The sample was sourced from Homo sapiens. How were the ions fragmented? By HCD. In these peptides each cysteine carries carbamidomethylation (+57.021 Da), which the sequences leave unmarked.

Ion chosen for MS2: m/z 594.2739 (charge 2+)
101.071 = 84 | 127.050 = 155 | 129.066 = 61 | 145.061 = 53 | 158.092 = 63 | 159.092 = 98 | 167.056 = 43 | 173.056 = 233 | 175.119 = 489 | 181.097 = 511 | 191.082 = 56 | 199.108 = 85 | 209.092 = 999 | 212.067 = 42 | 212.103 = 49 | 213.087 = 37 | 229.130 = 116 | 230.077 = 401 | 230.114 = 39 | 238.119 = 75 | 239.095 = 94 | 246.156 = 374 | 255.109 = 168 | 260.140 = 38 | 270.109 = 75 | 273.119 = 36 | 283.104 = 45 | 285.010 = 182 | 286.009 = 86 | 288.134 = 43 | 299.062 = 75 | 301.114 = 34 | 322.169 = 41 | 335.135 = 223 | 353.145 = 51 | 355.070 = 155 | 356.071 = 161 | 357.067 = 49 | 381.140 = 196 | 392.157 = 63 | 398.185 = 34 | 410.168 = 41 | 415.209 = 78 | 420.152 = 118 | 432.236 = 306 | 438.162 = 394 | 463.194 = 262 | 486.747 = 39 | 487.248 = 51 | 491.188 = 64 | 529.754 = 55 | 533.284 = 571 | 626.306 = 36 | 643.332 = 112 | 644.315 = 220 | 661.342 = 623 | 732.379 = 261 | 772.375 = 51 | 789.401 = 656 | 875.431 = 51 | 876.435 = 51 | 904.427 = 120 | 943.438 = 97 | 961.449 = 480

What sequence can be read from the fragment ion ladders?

For precursor m/z 594.2739 and charge 2+: neutral mass 1186.533 Da.

With water plus a proton (19.018) as the starting point, the y ladder from the C-terminus reads:
y1 175.119: +156.101 = R
y2 246.156: +71.037 = A
y3 432.236: +186.080 = W
y4 533.284: +101.048 = T
y5 661.342: +128.058 = Q
y6 732.379: +71.037 = A
y7 789.401: +57.022 = G
y8 904.427: +115.026 = D
y9 961.449: +57.022 = G
Intact peptide (MH+) less the final y ion: 226.09 = a gap that fits E + P (order open)

Putting the steps together: [gap 226.09]GDGAQTWAR. This is not a full sequence.

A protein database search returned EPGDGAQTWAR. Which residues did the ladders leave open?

226.09 Da is EP, whose residues add up to 226.095.
Calculated mass 1186.537 Da; observed 1186.533 Da.

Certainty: high, 99%
Peak annotations:
y1	175.119
y2	246.156
y3	432.236
y4	533.284
y5	661.342
y6	732.379
y7	789.401
y8	904.427
y9	961.449
y10^2	529.754
y1-NH3	158.092
y2-NH3	229.130
y3-NH3	415.209
y5-H2O	643.332
y5-NH3	644.315
y5-H2O^2	322.169
y7-NH3	772.375
y9-H2O	943.438
b2-H2O	209.092
b4-H2O	381.140
b5-H2O	438.162
a2	199.108
int. GA	129.066
int. GD-CO	145.061
int. GD	173.056
int. QT-H2O	212.103
int. GDG	230.077
int. QT	230.114
int. TW-CO	260.140
int. PGD	270.109
int. TW	288.134
int. GDGA	301.114
imm. Q	101.071
imm. W	159.092